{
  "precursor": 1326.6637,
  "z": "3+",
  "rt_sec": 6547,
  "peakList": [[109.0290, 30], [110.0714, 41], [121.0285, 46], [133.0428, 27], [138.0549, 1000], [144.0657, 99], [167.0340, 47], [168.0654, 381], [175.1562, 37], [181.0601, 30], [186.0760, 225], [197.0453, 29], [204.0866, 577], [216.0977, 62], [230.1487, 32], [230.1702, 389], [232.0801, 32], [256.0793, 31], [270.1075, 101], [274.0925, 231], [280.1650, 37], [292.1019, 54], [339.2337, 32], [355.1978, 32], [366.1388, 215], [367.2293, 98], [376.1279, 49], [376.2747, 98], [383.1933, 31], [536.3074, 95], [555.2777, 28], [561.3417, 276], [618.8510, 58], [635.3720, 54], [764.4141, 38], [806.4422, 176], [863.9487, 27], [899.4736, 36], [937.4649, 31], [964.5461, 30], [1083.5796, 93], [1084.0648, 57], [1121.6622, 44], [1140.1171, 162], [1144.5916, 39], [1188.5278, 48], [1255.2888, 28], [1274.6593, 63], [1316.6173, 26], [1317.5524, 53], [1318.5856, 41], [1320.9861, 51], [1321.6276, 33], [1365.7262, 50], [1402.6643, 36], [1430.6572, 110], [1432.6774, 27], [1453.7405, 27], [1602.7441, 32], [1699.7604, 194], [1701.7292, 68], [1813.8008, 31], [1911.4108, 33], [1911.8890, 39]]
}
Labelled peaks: 376.2747 -> y1 +K[TMT6plex], 536.3074 -> y2 +C[Carbamidomethyl], 635.3720 -> y3 +V, 764.4141 -> y4 +E, 1121.6622 -> y5 +K[TMT6plex], 561.3417 -> y5^2+, 618.8510 -> y6^2+ +D, 1365.7262 -> y7 +E, 806.4422 -> y9^2+ +FV, 863.9487 -> y10^2+ +D, 899.4736 -> y11^2+ +A, 1083.5796 -> y15^2+, 1140.1171 -> y16^2+ +L, 1274.6593 -> y19^2+ +PGD, 216.0977 -> b2 +SQ, 376.1279 -> b3 +C[Carbamidomethyl], 1188.5278 -> b10, 1317.5524 -> b11 +E, 1430.6572 -> b12 +L, 1699.7604 -> b15 +PGD, 1402.6643 -> a12, 1320.9861 -> p-NH3^3+, 270.1075 -> int PGD, 383.1933 -> int LPGD, 555.2777 -> int PSLAAD, 133.0428 -> imm. C(cam), 230.1702 -> intact tag
Potential peptides:
- SQC[Carbamidomethyl]LAEVERDELPGDLPSLAADFVEDK[TMT6plex]EVC[Carbamidomethyl]K[TMT6plex] (confidence 99%)
Mods: carbamidomethylation on C3, a TMT 6/10/11-plex tag on K27, carbamidomethylation on C30 and a TMT 6/10/11-plex tag on K31 | Formula: C165[13C]8H279N41[15N]2O59S2 | Matched intensity: 39% | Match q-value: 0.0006 | Taxon: Canis lupus

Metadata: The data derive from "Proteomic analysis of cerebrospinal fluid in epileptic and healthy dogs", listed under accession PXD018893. Source organism: Canis lupus familiaris. Conditions of this sample: material: cerebrospinal fluid. The proteins were cleaved with trypsin. MS instrument: Q Exactive Plus.